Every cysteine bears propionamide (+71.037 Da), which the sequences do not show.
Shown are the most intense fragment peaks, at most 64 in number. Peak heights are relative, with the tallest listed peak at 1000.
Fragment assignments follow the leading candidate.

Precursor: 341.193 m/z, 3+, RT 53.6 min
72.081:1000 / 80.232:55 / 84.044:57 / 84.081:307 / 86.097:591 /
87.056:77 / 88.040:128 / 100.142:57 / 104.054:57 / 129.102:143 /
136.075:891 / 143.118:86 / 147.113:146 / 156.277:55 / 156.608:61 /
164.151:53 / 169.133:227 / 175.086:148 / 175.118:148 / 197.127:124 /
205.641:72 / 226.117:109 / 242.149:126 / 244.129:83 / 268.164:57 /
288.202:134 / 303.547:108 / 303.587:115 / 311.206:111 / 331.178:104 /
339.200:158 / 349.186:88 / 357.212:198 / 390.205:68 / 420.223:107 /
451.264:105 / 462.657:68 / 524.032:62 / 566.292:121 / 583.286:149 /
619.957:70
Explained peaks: 175.118 is y1 +R, 288.202 is y2 +L, 451.264 is y3 +Y, 566.292 is y4 +D, 244.129 is b2 +KD, 357.212 is b3 +L, 226.117 is b2-H2O, 339.200 is b3-H2O, 72.081 is Imm-V, 84.081 is Imm-K-NH3, 86.097 is Imm-L/I, 88.040 is Imm-D, 136.075 is Imm-Y
Peptide: KDLVDYLR
Reliability: confident, 99%
Theoretical neutral mass: 1020.5604 Da
Cleavages seen: 6 of 7
From protein: Serine palmitoyltransferase long chain base subunit 3 (SPTLC3, A0ABI0NZP2)
Neutral mass: 1020.557 Da
Residues the ladder does not order: K1-D2

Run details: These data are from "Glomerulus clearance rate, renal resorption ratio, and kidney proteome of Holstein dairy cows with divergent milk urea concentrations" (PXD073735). Source species: Bos taurus. Sample details: strain: German Holstein; material: kidney cortex and medulla; medium: total mixed ration, 15% crude protein. The proteins underwent trypsin digestion. What were the spectra measured on? Q Exactive HF.